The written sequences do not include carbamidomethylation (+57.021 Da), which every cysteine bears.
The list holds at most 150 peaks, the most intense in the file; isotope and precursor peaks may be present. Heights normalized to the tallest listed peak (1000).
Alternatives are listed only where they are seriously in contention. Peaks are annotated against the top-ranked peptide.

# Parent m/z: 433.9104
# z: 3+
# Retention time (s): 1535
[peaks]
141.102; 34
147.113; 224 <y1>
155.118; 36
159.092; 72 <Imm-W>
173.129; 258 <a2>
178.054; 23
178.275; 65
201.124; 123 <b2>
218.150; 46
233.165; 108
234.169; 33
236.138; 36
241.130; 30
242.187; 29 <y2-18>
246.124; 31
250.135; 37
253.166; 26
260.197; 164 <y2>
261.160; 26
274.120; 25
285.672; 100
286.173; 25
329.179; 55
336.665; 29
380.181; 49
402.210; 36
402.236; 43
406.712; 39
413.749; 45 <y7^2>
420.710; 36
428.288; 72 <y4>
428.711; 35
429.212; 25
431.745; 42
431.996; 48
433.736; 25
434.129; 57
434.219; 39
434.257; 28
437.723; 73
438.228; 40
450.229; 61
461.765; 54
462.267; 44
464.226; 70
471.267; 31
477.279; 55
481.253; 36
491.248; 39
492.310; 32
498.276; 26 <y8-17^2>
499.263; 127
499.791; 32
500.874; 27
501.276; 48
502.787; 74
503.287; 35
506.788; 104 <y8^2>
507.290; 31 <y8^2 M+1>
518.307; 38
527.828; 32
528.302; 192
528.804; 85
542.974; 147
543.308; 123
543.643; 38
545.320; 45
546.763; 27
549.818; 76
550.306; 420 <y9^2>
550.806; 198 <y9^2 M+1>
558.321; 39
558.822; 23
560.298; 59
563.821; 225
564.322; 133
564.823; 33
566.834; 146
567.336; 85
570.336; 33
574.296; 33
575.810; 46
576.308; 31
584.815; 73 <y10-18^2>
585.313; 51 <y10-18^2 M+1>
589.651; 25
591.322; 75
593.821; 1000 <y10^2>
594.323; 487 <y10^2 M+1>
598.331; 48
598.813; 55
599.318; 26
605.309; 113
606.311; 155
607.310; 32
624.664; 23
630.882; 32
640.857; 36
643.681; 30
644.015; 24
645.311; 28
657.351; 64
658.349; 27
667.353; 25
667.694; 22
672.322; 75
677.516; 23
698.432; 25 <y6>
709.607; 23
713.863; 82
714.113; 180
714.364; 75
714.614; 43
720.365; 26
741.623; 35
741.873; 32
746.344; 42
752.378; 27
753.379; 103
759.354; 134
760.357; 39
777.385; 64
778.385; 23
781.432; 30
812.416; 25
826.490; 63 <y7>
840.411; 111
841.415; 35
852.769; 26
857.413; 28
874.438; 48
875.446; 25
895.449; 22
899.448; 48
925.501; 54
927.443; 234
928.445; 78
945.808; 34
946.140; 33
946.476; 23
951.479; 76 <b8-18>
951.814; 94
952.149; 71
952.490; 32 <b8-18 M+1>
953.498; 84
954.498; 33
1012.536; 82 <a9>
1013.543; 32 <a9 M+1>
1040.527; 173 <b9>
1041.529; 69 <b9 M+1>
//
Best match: LSSWQRNPALK (99%)
Modifications: none
Precursor mass error: -0.1 ppm
Cleavages seen: 8 of 10
Observed mass: 1298.709 Da

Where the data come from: Species in the dataset: Homo sapiens and Mus musculus. The study asks how the dioxygenase JMJD5 acts on its targets and identifies arginine hydroxylation of ISY1, which then inhibits PRMT6. These runs analyse ISY1 in the presence of wild-type or catalytically dead JMJD5, in triplicate, presumably to detect the JMJD5-dependent hydroxylation. Sample details: genotype: JMJD5 wild type. Digestion of the proteins employed trypsin. How were the spectra acquired? On Orbitrap Fusion Lumos, using HCD.